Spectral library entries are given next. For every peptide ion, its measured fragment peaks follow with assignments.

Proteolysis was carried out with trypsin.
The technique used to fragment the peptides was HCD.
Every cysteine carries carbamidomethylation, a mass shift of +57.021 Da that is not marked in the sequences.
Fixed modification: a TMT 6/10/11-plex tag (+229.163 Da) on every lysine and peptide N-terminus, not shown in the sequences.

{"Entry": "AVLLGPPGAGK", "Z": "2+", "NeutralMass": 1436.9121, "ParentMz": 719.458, "peak_list": [[110.070, 6], [114.127, 4], [120.080, 3], [155.080, 7, "internal-GP"], [173.148, 5], [175.155, 3], [176.158, 4], [185.101, 2], [186.152, 4], [188.158, 5], [229.166, 2], [230.169, 87, "tag ion"], [234.123, 2], [248.179, 8], [252.133, 3, "internal-GPP"], [273.211, 25, "a1"], [301.206, 73, "b1"], [323.169, 3, "internal-PPGA"], [329.237, 2], [329.706, 6, "y5^2+"], [372.279, 28, "a2"], [376.273, 18, "y1"], [378.232, 10, "y6^2+"], [380.191, 4, "internal-PPGAG"], [398.201, 3], [399.270, 2], [399.289, 5], [400.273, 97, "b2"], [433.295, 23, "y2"], [469.366, 2], [485.362, 15, "a3"], [501.280, 3], [503.290, 2], [504.331, 11, "y3"], [512.373, 2], [513.356, 100, "b3"], [543.347, 2], [561.352, 16, "y4"], [583.315, 3], [597.332, 3], [598.332, 8], [598.445, 8, "a4"], [600.341, 5], [626.440, 42, "b4"], [655.352, 5], [657.362, 3], [658.361, 4], [658.404, 59, "y5"], [683.460, 43, "b5"], [737.446, 4], [755.456, 80, "y6"], [780.512, 2, "b6"], [794.465, 4], [812.476, 81, "y7"], [925.560, 22, "y8"], [934.585, 3, "b8"], [1005.620, 3, "b9"], [1038.644, 14, "y9"], [1137.710, 5, "y10"], [1208.749, 3], [1279.787, 4], [1280.787, 11], [1282.796, 6], [1283.794, 6]]}
Confidence: 99%

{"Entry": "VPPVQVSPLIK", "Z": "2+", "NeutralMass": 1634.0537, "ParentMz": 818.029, "peak_list": [[167.117, 4, "internal-PP-CO"], [169.132, 8, "internal-PV-CO"], [173.148, 5], [175.155, 2], [176.159, 4], [183.148, 2, "internal-PL-CO"], [188.158, 4], [195.112, 6, "internal-PP"], [197.127, 5, "internal-PV"], [200.138, 3, "internal-VQ-CO"], [211.143, 3, "internal-PL"], [228.133, 5, "internal-VQ"], [229.165, 3], [229.185, 2], [230.169, 100, "tag ion"], [266.185, 2], [294.180, 12, "internal-PPV"], [297.154, 2, "internal-QVS-H2O"], [298.175, 3, "internal-SPL"], [300.239, 2], [301.242, 57, "a1"], [311.206, 2], [315.164, 2, "internal-QVS"], [325.185, 16, "internal-PVQ"], [329.237, 53, "b1"], [376.273, 35, "y1"], [382.299, 2], [394.242, 4], [422.237, 33, "internal-PPVQ"], [424.253, 5, "internal-PVQV"], [426.289, 5, "b2"], [489.357, 17, "y2"], [493.310, 15], [511.285, 3, "internal-PVQVS"], [521.305, 16, "internal-PPVQV"], [580.341, 4], [590.326, 5], [594.412, 2, "a4"], [602.439, 4, "y3"], [605.389, 2, "y9^2+"], [608.336, 15, "internal-PPVQVS"], [622.408, 4, "b4"], [653.914, 50, "y10^2+"], [698.490, 3], [699.492, 73, "y4"], [705.389, 2], [750.466, 6, "b5"], [768.513, 3, "y5-H2O"], [786.523, 51, "y5"], [790.476, 5], [849.533, 3, "b6"], [885.590, 19, "y6"], [903.557, 4], [931.553, 7], [936.568, 3, "b7"], [996.624, 6, "y7-NH3"], [1013.647, 12, "y7"], [1112.718, 4, "y8"], [1149.698, 5], [1151.707, 3], [1152.701, 4], [1209.767, 10, "y9"], [1306.821, 32, "y10"], [1477.933, 2]]}
Confidence: 99%

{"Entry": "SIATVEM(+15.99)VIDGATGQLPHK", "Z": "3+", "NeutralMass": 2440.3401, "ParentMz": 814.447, "peak_list": [[110.070, 7, "H immonium"], [173.148, 5], [176.158, 5], [183.148, 4], [211.142, 4], [230.169, 77, "tag ion"], [235.117, 5], [257.169, 13, "y2^2+"], [277.083, 8], [282.179, 8], [305.695, 10, "y3^2+"], [342.216, 6], [376.273, 60, "y1"], [388.252, 9], [415.741, 8], [416.247, 16], [430.283, 9, "b2"], [473.325, 23, "a3"], [480.254, 5], [489.259, 6], [489.356, 20], [492.796, 4], [501.319, 10, "b3"], [513.331, 18, "y2"], [517.293, 6], [545.288, 23], [560.392, 20], [584.356, 7, "b4-H2O"], [602.366, 26, "b4"], [610.383, 69, "y3"], [613.401, 5], [646.334, 10], [667.352, 5], [673.479, 4], [674.329, 47], [683.422, 6, "b5-H2O"], [688.413, 8], [701.396, 23], [701.435, 21, "b5"], [717.371, 14], [723.465, 7, "y4"], [743.407, 6], [745.365, 89], [770.527, 100], [830.473, 38, "b6"], [858.448, 60], [883.609, 9], [908.543, 7, "y6"], [913.511, 13, "b7-CH4SO"], [942.537, 23], [954.645, 8], [977.509, 22, "b7"], [1009.591, 4, "y7"], [1012.579, 8, "b8-CH4SO"], [1055.620, 6], [1068.584, 7], [1076.576, 9, "b8"], [1083.688, 6], [1137.649, 4, "y9"], [1139.620, 5], [1212.731, 6], [1252.682, 7, "y10"], [1470.843, 9], [1472.852, 9]]}
Confidence: 99%

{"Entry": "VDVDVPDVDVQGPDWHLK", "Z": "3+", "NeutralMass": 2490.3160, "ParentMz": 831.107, "peak_list": [[110.070, 15, "H immonium"], [155.080, 2, "internal-GP"], [159.090, 11, "W immonium"], [185.091, 4, "internal-PD-CO"], [186.086, 2, "internal-QG"], [187.106, 5, "internal-DV-CO"], [213.086, 25, "internal-PD"], [215.101, 4, "internal-DV"], [223.154, 2, "internal-HL-CO"], [228.133, 2, "internal-VQ"], [230.169, 16, "tag ion"], [251.148, 3, "internal-HL"], [266.112, 2], [270.107, 7, "internal-GPD"], [284.158, 2], [301.242, 4, "a1"], [307.117, 1], [312.153, 7, "internal-DVP"], [313.711, 10, "y3^2+"], [324.143, 4, "internal-WH"], [329.236, 6, "b1"], [330.127, 3, "internal-DVD"], [376.273, 34, "y1"], [380.154, 2], [381.138, 2], [398.237, 5, "y4-NH3^2+"], [399.164, 2, "internal-PDW"], [406.750, 5, "y4^2+"], [427.179, 26, "internal-DVPD"], [444.262, 20, "b2"], [489.356, 44, "y2"], [498.252, 2], [508.227, 2], [512.789, 4, "y6^2+"], [515.335, 2, "a3"], [526.246, 3, "internal-PDVDV"], [536.221, 2, "internal-PDWH"], [541.299, 7, "y7^2+"], [543.330, 8, "b3"], [565.247, 3], [586.371, 2], [593.242, 3], [596.817, 4, "y8-NH3^2+"], [626.414, 28, "y3"], [657.352, 2], [658.356, 100, "b4"], [676.279, 2], [678.324, 2], [704.272, 2], [706.325, 3], [729.428, 8, "a5"], [757.423, 68, "b5"], [812.491, 14, "y4"], [927.519, 4, "y5"], [969.501, 25, "b7"], [1024.569, 8, "y6"], [1068.570, 3, "b8"], [1081.590, 13, "y7"], [1165.581, 1, "b9-H2O"], [1183.595, 23, "b9"], [1191.635, 2, "y8-H2O"], [1192.623, 6, "y8-NH3"], [1282.661, 3, "b10"], [1410.719, 2, "b11"]]}
Confidence: 99%

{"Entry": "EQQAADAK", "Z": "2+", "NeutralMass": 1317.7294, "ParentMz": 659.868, "peak_list": [[110.070, 21], [112.086, 7], [115.086, 5], [158.091, 11], [172.107, 3], [173.148, 8], [175.118, 24], [175.155, 6], [176.158, 7], [186.152, 4], [188.158, 8], [215.113, 5], [230.169, 100, "tag ion"], [232.140, 3], [244.092, 3], [244.164, 19], [245.097, 8], [247.128, 5], [267.108, 3], [286.138, 3], [286.149, 6], [287.190, 4], [289.206, 15], [303.175, 3], [317.200, 43], [329.181, 3], [330.180, 5], [331.216, 10, "a1"], [344.180, 50], [358.176, 5], [359.211, 12, "b1"], [376.274, 17, "y1"], [401.217, 5], [402.216, 6], [416.259, 44], [429.212, 3], [432.263, 6], [447.310, 22, "y2"], [459.273, 3, "a2"], [487.269, 7, "b2"], [517.279, 5], [531.280, 3], [560.357, 47], [562.335, 7, "y3"], [615.325, 8, "b3"], [616.344, 8, "y4-NH3"], [631.343, 3], [633.373, 5, "y4"], [642.318, 9], [642.364, 4], [643.318, 21], [651.351, 4, "parent-NH3^2+"], [686.365, 7, "b4"], [704.408, 7, "y5"], [815.439, 3, "y6-NH3"], [872.424, 17, "b6"], [943.456, 4, "b7"], [961.469, 4], [1089.564, 4], [1143.576, 4], [1144.576, 4], [1160.598, 9], [1161.599, 22], [1163.613, 11]]}
Confidence: 99%

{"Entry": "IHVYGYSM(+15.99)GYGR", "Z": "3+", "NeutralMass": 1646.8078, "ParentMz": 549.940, "peak_list": [[110.070, 38, "H immonium"], [112.086, 3, "R-NH3 immonium"], [119.048, 4], [136.075, 90, "Y immonium"], [158.091, 8, "y1-NH3"], [169.132, 4], [173.148, 4], [175.118, 17, "y1"], [175.155, 3], [176.158, 6], [188.158, 4], [193.096, 8, "internal-YG-CO"], [215.112, 6, "y2-NH3"], [221.091, 5, "internal-YG"], [226.661, 26], [227.101, 3], [230.169, 71, "tag ion"], [232.139, 4, "y2"], [240.659, 23, "b2^2+"], [248.179, 4], [276.195, 4], [284.654, 5], [290.193, 4, "b3^2+"], [301.242, 13], [315.257, 19, "a1"], [320.190, 4], [329.236, 15], [343.252, 53, "b1"], [376.273, 29], [378.175, 4, "y3-NH3"], [400.234, 3, "b5^2+"], [430.283, 9], [444.306, 3], [445.304, 8], [446.313, 3], [452.222, 15, "y4"], [452.315, 15, "a2"], [473.325, 9], [479.305, 4], [480.310, 100, "b2"], [501.355, 4], [509.243, 5], [517.790, 4], [529.351, 11], [535.258, 11, "y5-CH4SO"], [555.330, 4], [561.352, 4], [570.377, 23], [579.377, 17, "b3"], [602.367, 3], [617.324, 3], [622.289, 26, "y6-CH4SO"], [686.287, 4, "y6"], [742.440, 3, "b4"], [755.444, 3], [770.462, 3], [771.422, 3], [785.351, 8, "y7-CH4SO"], [799.460, 5, "b5"], [842.372, 34, "y8-CH4SO"], [941.507, 3], [942.532, 8], [944.547, 5], [1005.434, 18, "y9-CH4SO"]]}
Confidence: 99%